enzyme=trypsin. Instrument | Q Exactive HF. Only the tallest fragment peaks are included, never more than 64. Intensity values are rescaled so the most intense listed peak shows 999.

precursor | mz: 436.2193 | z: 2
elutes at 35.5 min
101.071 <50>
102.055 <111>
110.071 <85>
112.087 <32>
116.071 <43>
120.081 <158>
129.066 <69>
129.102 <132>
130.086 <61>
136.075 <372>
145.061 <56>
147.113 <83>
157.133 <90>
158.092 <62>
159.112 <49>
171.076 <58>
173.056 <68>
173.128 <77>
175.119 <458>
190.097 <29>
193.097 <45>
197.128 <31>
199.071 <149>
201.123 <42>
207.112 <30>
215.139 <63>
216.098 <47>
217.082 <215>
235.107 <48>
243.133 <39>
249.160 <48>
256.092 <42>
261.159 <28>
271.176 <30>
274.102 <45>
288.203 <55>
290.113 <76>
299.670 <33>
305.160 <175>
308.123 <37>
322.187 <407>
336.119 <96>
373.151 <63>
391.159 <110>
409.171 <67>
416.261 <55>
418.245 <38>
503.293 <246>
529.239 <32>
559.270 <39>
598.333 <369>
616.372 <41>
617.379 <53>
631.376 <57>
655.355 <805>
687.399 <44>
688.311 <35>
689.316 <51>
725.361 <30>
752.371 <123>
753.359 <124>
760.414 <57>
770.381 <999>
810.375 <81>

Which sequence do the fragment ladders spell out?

Neutral precursor mass: 870.424 Da, from m/z 436.2193 at charge 2+.

y ions read from the C-terminal end; the starting point is water plus a proton (19.018):
y1 175.119: +156.101 = R
y2 322.187: +147.068 = F
y4 598.333: +276.146 = a gap (could be L/I + Y, in either order)
y5 655.355: +57.022 = G
y6 770.381: +115.026 = perhaps D
What remains between the final y ion and the whole peptide (MH+)? 101.05 = T

b ladder as read from the N-terminus, with a proton (1.007) as the base:
b2 217.082: +216.075 = a gap (could be D + T, or E + S, in either order)
b3 274.102: +57.020 = G

The steps fix T<115.026>G<276.146>FR, where a mass stands for residues that they leave open.

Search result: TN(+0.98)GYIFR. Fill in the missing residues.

N(+0.98) accounts for the 115.026 gap (calc. 115.027).
YI accounts for the 276.146 gap (calc. 276.147).
Peptide mass: 870.424 Da (calculated).

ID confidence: 0.99
Peak identities: 112.087 imm(R-NH3); 120.081 imm(F); 136.075 imm(Y); 145.061 N(+0.98)G-CO internal; 158.092 y1-NH3; 173.056 N(+0.98)G internal; 175.119 y1; 199.071 b2-H2O; 217.082 b2; 256.092 b3-H2O; 261.159 IF internal; 274.102 b3; 299.670 y4++; 305.160 y2-NH3; 322.187 y2; 336.119 N(+0.98)GY internal; 418.245 y3-NH3; 598.333 y4; 655.355 y5; 753.359 y6-NH3; 770.381 y6